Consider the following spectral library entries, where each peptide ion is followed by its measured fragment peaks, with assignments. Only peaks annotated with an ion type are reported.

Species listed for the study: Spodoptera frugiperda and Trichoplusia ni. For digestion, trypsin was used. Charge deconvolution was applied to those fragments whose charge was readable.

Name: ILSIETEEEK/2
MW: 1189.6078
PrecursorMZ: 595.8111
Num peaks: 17
129.1024 2 y1-H2O
147.1132 2 y1
173.1281 6 int LS-CO
199.1806 39 a2
201.1225 5 int LS
227.1754 16 b2
296.1980 3 b3-H2O
314.2070 3 b3
387.1921 2 y3-H2O
405.1976 5 y3
534.2438 3 y4
635.2894 12 y5
746.3265 2 y6-H2O
764.3331 28 y6
877.4149 11 y7
964.4460 100 y8
1077.5254 21 y9
Conf.: high